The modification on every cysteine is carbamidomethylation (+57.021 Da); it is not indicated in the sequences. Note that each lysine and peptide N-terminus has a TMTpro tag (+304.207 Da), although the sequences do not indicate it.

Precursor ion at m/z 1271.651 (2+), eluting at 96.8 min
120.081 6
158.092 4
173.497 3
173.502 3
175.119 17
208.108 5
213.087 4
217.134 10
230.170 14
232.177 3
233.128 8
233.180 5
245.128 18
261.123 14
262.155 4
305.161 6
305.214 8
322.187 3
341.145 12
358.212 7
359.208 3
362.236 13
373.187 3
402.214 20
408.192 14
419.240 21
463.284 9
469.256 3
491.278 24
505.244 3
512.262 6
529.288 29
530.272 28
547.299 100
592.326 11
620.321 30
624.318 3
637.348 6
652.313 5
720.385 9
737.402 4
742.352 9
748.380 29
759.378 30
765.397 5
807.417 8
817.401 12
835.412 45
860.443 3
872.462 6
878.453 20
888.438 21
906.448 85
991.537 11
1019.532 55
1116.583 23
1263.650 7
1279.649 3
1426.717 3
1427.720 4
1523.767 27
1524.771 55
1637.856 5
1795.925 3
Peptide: GEEQSAIPYFPFIPDQPFR - secure, 99%
Modified residues: only the fixed ones
Molecular formula: C114[13C]7H173N25[15N]2O33
Monoisotopic mass: 2541.2865 Da
Matched intensity: 87%
Cleavages seen: 17 of 18
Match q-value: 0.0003
From protein: Galectin (Lgalsl, B4F7A3)
Location: 279-297
Species: Rattus norvegicus
Marked peaks: y(4) (547.30) | b(6) (906.45) | b(7) (1019.53) | b(5) (835.41) | y(6) (759.38) | b(3) (620.32) | y(4)-H2O (529.29) | b(4) (748.38) | y(4)-NH3 (530.27) | b(11) (1523.77) | b(2) (491.28) | b(8) (1116.58) | b(6)-H2O (888.44) | y(3) (419.24) | y(3)-NH3 (402.21) | a(6) (878.45) | internal FP (245.13) | y(1) (175.12) | internal PY (261.12) | internal PYF (408.19) | b(1) (362.24) | internal PDQ (341.15) | b(5)-H2O (817.40) | a(3) (592.33) | a(7) (991.54) | internal FP-CO (217.13) | y(6)-NH3 (742.35) | a(4) (720.39) | a(2) (463.28) | intact tag (305.21) | a(5) (807.42) | internal PY-CO (233.13) | y(10) (1263.65) | internal PFI (358.21) | immonium F (120.08) | y(2)-NH3 (305.16) | y(7) (872.46) | internal PYFPFI (765.40) | internal PYFPF (652.31) | b(10) iso1 (1427.72) | y(1)-NH3 (158.09) | internal PD (213.09) | internal QPF (373.19) | b(10) (1426.72) | internal PYFP (505.24) | b(9) (1279.65) | y(2) (322.19)

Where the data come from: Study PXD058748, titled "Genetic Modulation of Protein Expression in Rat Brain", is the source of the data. Source species: Rattus norvegicus. Sample details: material: whole brain. Digested with trypsin. The fragmentation method was HCD, and the measurements were made on Orbitrap Fusion.